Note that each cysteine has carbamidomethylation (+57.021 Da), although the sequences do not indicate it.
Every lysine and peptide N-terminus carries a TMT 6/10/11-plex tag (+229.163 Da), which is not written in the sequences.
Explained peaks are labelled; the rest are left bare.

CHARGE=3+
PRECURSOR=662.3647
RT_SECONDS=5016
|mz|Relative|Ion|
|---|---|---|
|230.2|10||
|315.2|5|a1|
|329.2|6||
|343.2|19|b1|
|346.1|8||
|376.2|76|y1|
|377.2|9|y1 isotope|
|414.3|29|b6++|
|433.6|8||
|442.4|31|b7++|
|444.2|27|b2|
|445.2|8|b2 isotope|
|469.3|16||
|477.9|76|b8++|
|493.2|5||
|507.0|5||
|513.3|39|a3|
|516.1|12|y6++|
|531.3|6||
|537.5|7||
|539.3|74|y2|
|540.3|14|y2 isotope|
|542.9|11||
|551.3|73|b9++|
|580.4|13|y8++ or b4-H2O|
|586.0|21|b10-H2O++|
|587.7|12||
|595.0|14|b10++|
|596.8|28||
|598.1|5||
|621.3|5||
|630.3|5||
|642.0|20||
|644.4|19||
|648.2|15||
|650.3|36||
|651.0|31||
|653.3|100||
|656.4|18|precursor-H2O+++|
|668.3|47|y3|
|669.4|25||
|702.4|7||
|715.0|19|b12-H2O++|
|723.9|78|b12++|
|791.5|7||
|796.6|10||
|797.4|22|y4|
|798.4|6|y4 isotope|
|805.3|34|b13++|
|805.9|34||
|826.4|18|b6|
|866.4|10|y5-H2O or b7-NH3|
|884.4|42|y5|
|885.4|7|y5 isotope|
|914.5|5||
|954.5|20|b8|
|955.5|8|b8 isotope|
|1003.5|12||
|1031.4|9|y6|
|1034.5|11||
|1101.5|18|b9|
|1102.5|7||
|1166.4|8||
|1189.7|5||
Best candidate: ITPGAR[Deamidated]GAFSEEYK
Probability: 0.90
Error: +2.6 ppm
Bond coverage: 10 of 13
Protein: 2',3'-cyclic-nucleotide 3'-phosphodiesterase (CNP, P09543)
Species: Homo sapiens
Precursor neutral mass: 1984.072 Da
Residues whose order the peaks leave open: P3-R6

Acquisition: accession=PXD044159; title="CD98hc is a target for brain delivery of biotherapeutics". Organism: Homo sapiens. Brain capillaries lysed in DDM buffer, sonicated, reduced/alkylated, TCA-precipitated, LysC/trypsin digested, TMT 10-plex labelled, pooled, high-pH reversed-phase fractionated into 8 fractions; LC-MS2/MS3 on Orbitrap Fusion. Peptides were generated by digestion with trypsin. Run on Orbitrap Fusion, fragmented with CID. Fragment m/z values are accurate only to about 0.5.